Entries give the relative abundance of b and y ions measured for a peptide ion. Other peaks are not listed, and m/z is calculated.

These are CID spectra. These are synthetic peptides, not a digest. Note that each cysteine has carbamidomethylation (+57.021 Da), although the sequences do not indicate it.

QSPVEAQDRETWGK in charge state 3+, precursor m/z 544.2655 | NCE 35
195.610 1 y3++
204.134 2 y2
216.098 4 b2
246.134 1 y4++
310.656 1 y5++
313.151 1 b3
388.706 7 y6++
390.214 2 y3
412.219 1 b4
446.220 5 y7++
491.261 4 y4
506.246 3 b9++
510.249 15 y8++
541.262 1 b5
545.767 6 y9++
570.768 1 b10++
610.289 58 y10++
612.299 2 b6
620.304 2 y5
621.291 2 b11++
659.823 9 y11++
708.349 100 y12++
714.331 1 b12++
740.357 1 b7
742.842 4 b13++
751.865 3 y13++
776.405 2 y6
855.384 1 b8
891.432 2 y7
1090.528 1 y9

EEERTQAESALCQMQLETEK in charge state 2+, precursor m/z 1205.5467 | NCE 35
377.203 12 y3
388.135 2 b3
506.246 10 y4
544.236 8 b4
619.330 21 y5
640.305 1 y10++
645.284 3 b5
702.807 5 b12++
719.339 2 y12++
747.388 12 y6
766.836 1 b13++
773.342 14 b6
819.379 3 y14++
832.356 3 b14++
844.380 13 b7
878.429 21 y7
883.408 1 y15++
896.385 1 b15++
933.932 2 y16++
952.927 4 b16++
973.422 47 b8
1006.487 16 y8
1011.983 31 y17++
1017.449 3 b17++
1060.454 21 b9
1067.973 21 b18++
1076.504 100 y18++
1131.491 32 b10
1132.494 24 b19++
1166.518 45 y9
1244.575 50 b11
1279.602 22 y10
1350.639 13 y11
1404.606 22 b12
1437.671 41 y12
1532.665 22 b13
1566.714 17 y13
1637.751 11 y14
1663.705 28 b14
1765.810 2 y15
1791.764 27 b15
1866.857 6 y16
1904.848 26 b16

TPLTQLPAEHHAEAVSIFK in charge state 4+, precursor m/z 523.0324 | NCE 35
199.108 3 b2
204.136 1 y3++
294.181 3 y2
297.186 1 y5++
312.192 3 b3
334.519 1 y9+++
380.205 1 y10+++
397.226 1 y7++
407.265 1 y3
409.216 1 b11+++
413.239 2 b4
423.219 1 y11+++
432.895 2 b12+++
446.898 1 y12+++
475.909 8 b13+++
479.249 75 y13+++
494.297 4 y4
499.588 1 b14+++
501.274 6 y9++
516.944 6 y14+++
532.611 1 b15+++
541.298 18 b5
544.790 1 b10++
559.630 2 y15+++
561.621 1 b16+++
569.804 6 y10++
593.313 12 y16+++
593.366 12 y5
599.316 1 b17+++
613.320 3 b11++
634.325 7 y11++
648.339 2 b18+++
654.382 12 b6
663.358 17 y18+++
664.403 5 y6
669.844 16 y12++
713.360 13 b13++
718.370 100 y13++
748.878 2 b14++
751.435 1 b7
774.912 2 y14++
793.445 1 y7
798.412 1 b15++
822.472 1 b8
838.941 1 y15++
841.928 1 b16++
864.483 1 y8
889.465 2 y16++
898.471 2 b17++
994.534 1 y18++
1001.541 1 y9
1088.573 1 b10
1138.600 1 y10
1225.632 1 b11
1296.670 1 b12

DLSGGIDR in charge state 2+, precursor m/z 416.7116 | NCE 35
175.119 4 y1
229.118 40 b2
290.146 5 y2
302.656 4 y6++
316.150 15 b3
359.198 1 y7++
373.172 3 b4
403.230 3 y3
430.193 2 b5
460.251 8 y4
517.273 22 y5
543.277 2 b6
604.305 100 y6
658.304 1 b7
717.389 1 y7

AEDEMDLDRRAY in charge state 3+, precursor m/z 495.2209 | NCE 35
182.081 1 y1
201.087 6 b2
253.118 1 y2
283.164 1 y4++
316.114 1 b3
340.677 1 y5++
397.219 3 y6++
409.219 1 y3
445.157 1 b4
454.733 1 y7++
520.253 4 y8++
538.222 1 b9++
565.320 1 y4
576.197 1 b5
584.774 6 y9++
616.272 1 b10++
642.288 100 y10++
651.791 1 b11++
680.347 1 y5
691.224 1 b6
706.809 4 y11++
793.432 1 y6
804.308 1 b7
919.335 1 b8